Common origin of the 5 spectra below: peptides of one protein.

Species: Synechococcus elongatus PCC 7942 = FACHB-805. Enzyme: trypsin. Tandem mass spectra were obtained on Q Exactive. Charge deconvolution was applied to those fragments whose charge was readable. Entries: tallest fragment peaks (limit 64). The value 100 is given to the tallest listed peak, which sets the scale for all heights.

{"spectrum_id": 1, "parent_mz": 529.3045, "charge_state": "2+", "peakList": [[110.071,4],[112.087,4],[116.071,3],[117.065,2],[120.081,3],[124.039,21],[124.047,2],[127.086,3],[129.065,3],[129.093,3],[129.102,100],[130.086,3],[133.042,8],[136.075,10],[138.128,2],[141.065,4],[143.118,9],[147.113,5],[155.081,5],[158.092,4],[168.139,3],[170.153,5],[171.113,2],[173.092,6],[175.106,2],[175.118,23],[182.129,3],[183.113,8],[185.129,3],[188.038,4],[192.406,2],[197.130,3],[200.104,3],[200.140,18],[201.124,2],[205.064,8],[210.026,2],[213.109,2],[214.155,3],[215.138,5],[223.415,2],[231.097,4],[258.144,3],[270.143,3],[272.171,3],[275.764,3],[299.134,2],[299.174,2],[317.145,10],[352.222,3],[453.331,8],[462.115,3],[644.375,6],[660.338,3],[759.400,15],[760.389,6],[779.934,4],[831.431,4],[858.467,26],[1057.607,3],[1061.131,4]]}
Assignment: AKVDDQIIR
Conf.: 0.95
Labelled peaks: {"112.087": "imm R-NH3", "158.092": "y1-NH3", "175.118": "y1", "182.129": "b2-H2O", "183.113": "b2-NH3", "200.140": "b2", "644.375": "y5", "759.400": "y6", "858.467": "y7", "1057.607": "p"}

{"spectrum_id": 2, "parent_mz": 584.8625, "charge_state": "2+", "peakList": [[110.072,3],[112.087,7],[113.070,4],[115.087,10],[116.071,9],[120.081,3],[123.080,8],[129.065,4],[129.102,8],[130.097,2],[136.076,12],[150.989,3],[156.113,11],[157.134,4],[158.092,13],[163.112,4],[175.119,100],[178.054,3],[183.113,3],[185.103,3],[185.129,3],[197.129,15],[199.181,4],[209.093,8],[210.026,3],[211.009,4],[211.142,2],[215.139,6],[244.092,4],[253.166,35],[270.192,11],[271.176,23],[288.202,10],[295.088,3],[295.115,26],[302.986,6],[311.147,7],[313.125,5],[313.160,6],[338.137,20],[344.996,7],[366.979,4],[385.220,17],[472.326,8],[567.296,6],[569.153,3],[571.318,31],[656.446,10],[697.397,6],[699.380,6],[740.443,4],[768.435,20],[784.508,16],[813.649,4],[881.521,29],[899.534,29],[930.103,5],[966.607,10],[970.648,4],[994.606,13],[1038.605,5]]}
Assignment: LRDQAIAIIR
Conf.: 0.99
Labelled peaks: {"112.087": "imm R-NH3", "157.134": "internal-AI-CO", "158.092": "y1-NH3", "175.119": "y1", "185.129": "internal-AI", "244.092": "internal-DQ", "253.166": "b2-NH3", "270.192": "b2", "271.176": "y2-NH3", "288.202": "y2", "385.220": "b3", "472.326": "y4", "567.296": "b5-NH3", "656.446": "y6", "697.397": "b6", "740.443": "a7", "768.435": "b7", "784.508": "y7", "881.521": "b8", "899.534": "y8", "966.607": "a9", "994.606": "b9", "1038.605": "y9-NH3"}

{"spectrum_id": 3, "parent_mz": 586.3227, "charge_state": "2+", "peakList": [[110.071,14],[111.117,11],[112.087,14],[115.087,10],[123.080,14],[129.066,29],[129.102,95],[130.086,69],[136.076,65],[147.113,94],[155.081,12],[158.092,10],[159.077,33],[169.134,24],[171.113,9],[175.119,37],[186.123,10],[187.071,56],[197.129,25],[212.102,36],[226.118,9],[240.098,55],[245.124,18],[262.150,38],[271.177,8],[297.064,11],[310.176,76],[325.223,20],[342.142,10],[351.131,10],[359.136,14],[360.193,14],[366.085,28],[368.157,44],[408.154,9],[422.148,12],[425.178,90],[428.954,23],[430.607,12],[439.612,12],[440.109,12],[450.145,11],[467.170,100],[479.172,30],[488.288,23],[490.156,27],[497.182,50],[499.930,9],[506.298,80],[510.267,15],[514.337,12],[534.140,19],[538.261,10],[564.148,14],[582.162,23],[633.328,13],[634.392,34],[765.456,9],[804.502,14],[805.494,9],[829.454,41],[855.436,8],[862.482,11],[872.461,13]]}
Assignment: [-17.0265]-QQQGIKPVYK
Conf.: 0.90
Labelled peaks: {"129.102": "y1-H2O", "130.086": "y1-NH3", "136.076": "imm Y", "147.113": "y1", "212.102": "a2", "240.098": "b2", "310.176": "y2", "325.223": "internal-KPV", "351.131": "b3-NH3", "360.193": "internal-PVY", "368.157": "b3", "408.154": "b4-NH3", "425.178": "b4", "488.288": "y4-H2O", "506.298": "y4", "510.267": "a5", "538.261": "b5", "634.392": "y5", "804.502": "y7", "862.482": "b8"}

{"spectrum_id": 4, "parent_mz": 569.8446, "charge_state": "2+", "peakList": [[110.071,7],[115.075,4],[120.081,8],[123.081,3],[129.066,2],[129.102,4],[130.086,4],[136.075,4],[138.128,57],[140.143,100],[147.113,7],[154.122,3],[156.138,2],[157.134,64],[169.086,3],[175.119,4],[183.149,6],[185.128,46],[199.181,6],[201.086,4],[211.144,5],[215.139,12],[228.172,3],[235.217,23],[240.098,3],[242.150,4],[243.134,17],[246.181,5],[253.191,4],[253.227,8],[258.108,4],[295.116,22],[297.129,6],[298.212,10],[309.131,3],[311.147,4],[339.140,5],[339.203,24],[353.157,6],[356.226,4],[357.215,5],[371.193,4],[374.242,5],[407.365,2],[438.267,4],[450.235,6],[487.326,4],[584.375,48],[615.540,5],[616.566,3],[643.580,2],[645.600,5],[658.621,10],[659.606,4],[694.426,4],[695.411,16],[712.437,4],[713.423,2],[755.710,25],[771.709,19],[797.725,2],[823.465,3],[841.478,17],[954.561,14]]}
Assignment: ALLEQPLQVK
Conf.: 0.99
Labelled peaks: {"129.102": "y1-H2O", "130.086": "y1-NH3", "147.113": "y1", "157.134": "a2", "185.128": "b2", "228.172": "y2-H2O", "246.181": "y2", "298.212": "b3", "339.203": "internal-QPL", "357.215": "y3-NH3", "371.193": "internal-LEQ", "374.242": "y3", "487.326": "y4", "584.375": "y5", "695.411": "y6-NH3", "712.437": "y6", "823.465": "y7-H2O", "841.478": "y7", "954.561": "y8"}

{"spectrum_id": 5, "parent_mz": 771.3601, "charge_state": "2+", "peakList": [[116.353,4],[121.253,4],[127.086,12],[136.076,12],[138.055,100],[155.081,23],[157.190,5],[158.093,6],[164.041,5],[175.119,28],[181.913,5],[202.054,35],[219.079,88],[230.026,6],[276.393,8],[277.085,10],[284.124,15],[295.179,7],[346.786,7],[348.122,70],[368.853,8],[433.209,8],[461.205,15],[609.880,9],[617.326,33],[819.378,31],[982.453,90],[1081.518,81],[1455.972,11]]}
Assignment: AM[+15.9949]EIVYSDAELER
Conf.: 0.99
Labelled peaks: {"136.076": "imm Y", "155.081": "b2-CH4SO", "158.093": "y1-NH3", "175.119": "y1", "219.079": "b2", "277.085": "internal-M[+15.9949]E", "284.124": "b3-CH4SO", "348.122": "b3", "433.209": "a4", "461.205": "b4", "617.326": "y5", "819.378": "y7", "982.453": "y8", "1081.518": "y9"}

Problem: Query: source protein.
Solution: Carbamoyl phosphate synthase large chain (carB, Q31QC6).

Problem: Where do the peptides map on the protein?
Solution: LRDQAIAIIR (265-274), QQQGIKPVYK (517-526), AMEIVYSDAELER (746-758), AKVDDQIIR (1045-1053), ALLEQPLQVK (1079-1088).

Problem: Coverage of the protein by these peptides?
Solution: They cover 52 of 1097 residues (5%).